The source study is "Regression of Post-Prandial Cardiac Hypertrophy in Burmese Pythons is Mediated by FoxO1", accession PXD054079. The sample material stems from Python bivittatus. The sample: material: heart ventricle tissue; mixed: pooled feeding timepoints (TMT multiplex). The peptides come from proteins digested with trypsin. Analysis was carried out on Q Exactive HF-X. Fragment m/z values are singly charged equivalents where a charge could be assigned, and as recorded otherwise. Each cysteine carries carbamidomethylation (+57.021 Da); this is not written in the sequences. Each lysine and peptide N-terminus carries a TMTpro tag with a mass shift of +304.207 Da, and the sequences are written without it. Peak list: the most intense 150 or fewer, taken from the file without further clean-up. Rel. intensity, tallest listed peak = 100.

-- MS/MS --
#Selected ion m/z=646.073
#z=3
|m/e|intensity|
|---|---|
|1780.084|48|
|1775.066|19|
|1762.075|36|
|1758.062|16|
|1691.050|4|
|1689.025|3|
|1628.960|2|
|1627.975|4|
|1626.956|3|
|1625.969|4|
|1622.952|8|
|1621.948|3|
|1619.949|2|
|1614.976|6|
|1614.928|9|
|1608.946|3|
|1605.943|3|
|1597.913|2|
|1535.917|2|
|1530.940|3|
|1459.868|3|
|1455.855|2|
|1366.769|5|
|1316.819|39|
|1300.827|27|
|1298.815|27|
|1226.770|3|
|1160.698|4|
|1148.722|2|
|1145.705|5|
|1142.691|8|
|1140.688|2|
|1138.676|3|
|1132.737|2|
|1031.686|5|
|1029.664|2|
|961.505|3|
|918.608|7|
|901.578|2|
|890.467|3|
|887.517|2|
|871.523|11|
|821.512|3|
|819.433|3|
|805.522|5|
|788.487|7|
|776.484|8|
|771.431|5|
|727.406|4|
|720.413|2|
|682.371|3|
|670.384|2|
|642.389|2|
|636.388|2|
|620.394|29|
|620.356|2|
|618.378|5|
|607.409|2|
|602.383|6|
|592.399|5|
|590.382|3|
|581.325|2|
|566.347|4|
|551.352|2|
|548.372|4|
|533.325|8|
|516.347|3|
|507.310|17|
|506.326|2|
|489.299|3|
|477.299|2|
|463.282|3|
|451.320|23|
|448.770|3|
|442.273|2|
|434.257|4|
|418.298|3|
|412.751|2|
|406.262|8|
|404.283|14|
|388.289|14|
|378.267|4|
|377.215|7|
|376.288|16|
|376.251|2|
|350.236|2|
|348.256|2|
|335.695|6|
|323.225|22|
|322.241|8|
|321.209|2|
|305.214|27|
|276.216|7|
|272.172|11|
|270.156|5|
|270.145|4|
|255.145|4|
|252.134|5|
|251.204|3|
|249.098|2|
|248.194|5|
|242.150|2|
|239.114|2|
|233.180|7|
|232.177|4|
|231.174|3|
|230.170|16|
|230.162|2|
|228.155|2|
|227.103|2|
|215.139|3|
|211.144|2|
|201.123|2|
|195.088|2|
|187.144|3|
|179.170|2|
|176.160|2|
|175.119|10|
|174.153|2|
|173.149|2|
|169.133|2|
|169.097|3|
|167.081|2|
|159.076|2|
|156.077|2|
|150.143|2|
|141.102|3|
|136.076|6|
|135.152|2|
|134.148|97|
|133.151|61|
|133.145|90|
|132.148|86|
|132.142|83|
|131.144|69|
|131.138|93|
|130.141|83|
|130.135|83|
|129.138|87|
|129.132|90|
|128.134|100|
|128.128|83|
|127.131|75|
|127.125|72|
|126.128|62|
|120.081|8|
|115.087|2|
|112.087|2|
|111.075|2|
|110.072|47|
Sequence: TTLP[+15.9949]ATILTKPR
ID confidence: 35%
Measured neutral mass: 1935.197 Da
Marked peaks: Imm-R-17 at 112.087, reporter ion at 126.128, reporter ion at 127.125, reporter ion at 127.131, reporter ion at 128.128, reporter ion at 128.134, reporter ion at 129.132, reporter ion at 129.138, reporter ion at 130.135, reporter ion at 130.141, reporter ion at 131.138, reporter ion at 131.144, reporter ion at 132.142, reporter ion at 132.148, reporter ion at 133.145, reporter ion at 133.151, reporter ion at 134.148, reporter ion at 135.152, y1 at 175.119, y2-17 at 255.145, y2 at 272.172, cleaved tag at 305.214, a1 at 378.267, b1 at 406.262, b2-18 at 489.299, b2 at 507.310, y6(2+) at 516.347, a3 at 592.399, b3 at 620.394, y4-17 at 788.487, y4 at 805.522, b6-18 at 887.517, y5-17 at 901.578, y5 at 918.608, y6 at 1031.686, y7 at 1132.737, y9-18 at 1298.815, y9 at 1316.819, y11 at 1530.940